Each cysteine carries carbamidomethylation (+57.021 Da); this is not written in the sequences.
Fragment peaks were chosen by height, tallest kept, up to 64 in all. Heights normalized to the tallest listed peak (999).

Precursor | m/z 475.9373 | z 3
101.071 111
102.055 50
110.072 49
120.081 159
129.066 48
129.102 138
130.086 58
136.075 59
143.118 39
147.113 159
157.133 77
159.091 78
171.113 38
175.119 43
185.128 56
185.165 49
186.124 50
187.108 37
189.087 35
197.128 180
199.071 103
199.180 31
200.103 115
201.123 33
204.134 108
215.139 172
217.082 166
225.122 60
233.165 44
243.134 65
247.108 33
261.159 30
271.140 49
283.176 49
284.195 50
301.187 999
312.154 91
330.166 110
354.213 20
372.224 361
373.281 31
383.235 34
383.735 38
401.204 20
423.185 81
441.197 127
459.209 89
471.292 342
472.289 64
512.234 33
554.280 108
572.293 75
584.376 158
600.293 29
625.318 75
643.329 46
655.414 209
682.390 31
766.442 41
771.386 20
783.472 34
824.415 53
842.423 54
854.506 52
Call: ELSEIAQAIVAPGK, probability 0.99
Mass error: +1.8 ppm | Explained intensity: 81% | Backbone bonds with an ion: 12 of 13 | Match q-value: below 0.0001 | Observed mass: 1424.790 Da | Order not shown by the fragments: E1-L2
Peak identities: 101.07: immonium Q, 102.06: a1, 129.10: y1-H2O, 130.09: y1-NH3, 143.12: int(VA-CO), 147.11: y1, 157.13: int(IA-CO), 171.11: int(VA), 185.13: int(IA), 186.12: y2-H2O, 187.11: y2-NH3, 189.09: int(SE-CO), 199.07: int(SE-H2O), 200.10: int(AQ), 201.12: int(LS), 204.13: y2, 215.14: a2, 217.08: int(SE), 225.12: b2-H2O, 243.13: b2, 271.14: int(AQA), 283.18: y3-H2O, 284.20: int(AIV), 301.19: y3, 312.15: b3-H2O, 330.17: b3, 354.21: y4-H2O, 372.22: y4, 401.20: int(SEIA), 441.20: b4-H2O, 459.21: b4, 471.29: y5, 554.28: b5-H2O, 572.29: b5, 584.38: y6, 625.32: b6-H2O, 643.33: b6, 655.41: y7, 766.44: y8-NH3, 771.39: b7, 783.47: y8, 824.42: b8-H2O, 842.42: b8, 854.51: y9

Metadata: The sample material stems from Nasonia vitripennis. enzyme=trypsin. Instrument of acquisition: Q Exactive HF.